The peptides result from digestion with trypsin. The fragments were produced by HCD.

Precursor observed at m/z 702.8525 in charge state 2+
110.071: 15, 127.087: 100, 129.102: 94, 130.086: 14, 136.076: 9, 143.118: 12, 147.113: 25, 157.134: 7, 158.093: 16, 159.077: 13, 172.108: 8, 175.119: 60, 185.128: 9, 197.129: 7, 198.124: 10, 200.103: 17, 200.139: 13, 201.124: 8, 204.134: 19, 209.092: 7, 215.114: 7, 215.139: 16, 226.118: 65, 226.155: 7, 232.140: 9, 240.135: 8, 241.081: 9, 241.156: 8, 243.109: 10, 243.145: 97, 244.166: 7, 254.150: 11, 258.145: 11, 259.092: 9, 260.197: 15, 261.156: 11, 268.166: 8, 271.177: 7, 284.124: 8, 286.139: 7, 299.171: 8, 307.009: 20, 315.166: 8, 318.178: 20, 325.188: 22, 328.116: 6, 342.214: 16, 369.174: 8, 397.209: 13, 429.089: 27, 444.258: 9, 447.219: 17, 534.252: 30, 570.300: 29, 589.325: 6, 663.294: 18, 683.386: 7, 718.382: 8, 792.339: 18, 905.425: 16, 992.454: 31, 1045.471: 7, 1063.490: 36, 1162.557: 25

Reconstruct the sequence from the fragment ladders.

The precursor appears at m/z 702.8525 with charge 2+; its neutral mass is 1403.690 Da.

From the C-terminus, the y series, with water plus one proton (19.018) as its origin:
y1 147.113: +128.095 = K
y2 261.156: +114.043 = N
y3 318.178: +57.022 = G
y4 447.219: +129.041 = E
y5 534.252: +87.033 = S
y6 663.294: +129.042 = E
y7 792.339: +129.045 = E
y8 905.425: +113.086 = L/I
y9 992.454: +87.029 = S
y10 1063.490: +71.036 = A
y11 1162.557: +99.067 = V
The last y ion falls 242.14 short of MH+, which corresponds to possibly E + L/I, or K + N (order not shown)

The b-ion series, read from the N-terminus, with a start of 1.007 (one proton):
b2 243.145: +242.138 = possibly E + L/I, or K + N (order not shown)
b3 342.214: +99.069 = V

Putting the steps together: (242.138 Da)VASLEESEGNK. This is not a full sequence. L = Leu or Ile.

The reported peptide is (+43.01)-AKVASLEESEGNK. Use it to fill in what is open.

(+43.01)-AK weighs 242.138, for the gap of 242.138.
Whole peptide: calculated 1403.689 Da, measured 1403.690.

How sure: very strong, 99%
Peak assignments: [(129.10, "y1-H2O"), (130.09, "y1-NH3"), (147.11, "y1"), (226.12, "b2-NH3"), (240.14, "int VAS-H2O"), (243.15, "b2"), (258.15, "int VAS"), (261.16, "y2"), (318.18, "y3"), (325.19, "b3-NH3"), (342.21, "b3"), (447.22, "y4"), (534.25, "y5"), (663.29, "y6"), (792.34, "y7"), (905.43, "y8"), (992.45, "y9"), (1045.47, "y10-H2O"), (1063.49, "y10"), (1162.56, "y11")]